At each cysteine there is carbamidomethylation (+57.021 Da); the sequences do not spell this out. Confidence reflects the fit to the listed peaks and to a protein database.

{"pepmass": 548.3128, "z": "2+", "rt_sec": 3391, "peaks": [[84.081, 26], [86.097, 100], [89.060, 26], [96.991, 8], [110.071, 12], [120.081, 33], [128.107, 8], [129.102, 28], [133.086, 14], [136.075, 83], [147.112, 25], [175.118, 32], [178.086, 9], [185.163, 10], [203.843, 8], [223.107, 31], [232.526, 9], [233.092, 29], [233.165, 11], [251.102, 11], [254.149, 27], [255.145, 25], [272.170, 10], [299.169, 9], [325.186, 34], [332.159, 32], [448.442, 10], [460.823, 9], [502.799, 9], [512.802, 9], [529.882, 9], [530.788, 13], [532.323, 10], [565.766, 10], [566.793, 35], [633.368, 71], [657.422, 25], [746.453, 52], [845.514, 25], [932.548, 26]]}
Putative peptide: YSVLTFLPR
Conf.: 0.99
Other possibilities: none close
Modified residues: none | Elemental formula: C53H82N12O13 | Calculated monoisotopic mass: 1094.6124 Da | Error: -1.3 ppm | Explained intensity: 59% | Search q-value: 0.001 | Residues the ladder does not order: F6-L7
Peaks accounted for: 86.10 = L/I immonium | 120.08 = F immonium | 136.08 = Y immonium | 175.12 = y1 | 223.11 = a2 | 233.09 = b2-H2O | 251.10 = b2 | 255.15 = y2-NH3 | 272.17 = y2 | 332.16 = b3-H2O | 532.32 = y4 | 633.37 = y5 | 746.45 = y6 | 845.51 = y7 | 932.55 = y8

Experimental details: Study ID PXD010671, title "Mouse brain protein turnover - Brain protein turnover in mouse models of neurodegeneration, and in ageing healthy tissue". The sample was prepared from Mus musculus. Experimental condition: medium: heavy lysine (13C6-lysine) diet. The proteins were cleaved with trypsin. MS/MS on Q Exactive, fragmentation by HCD.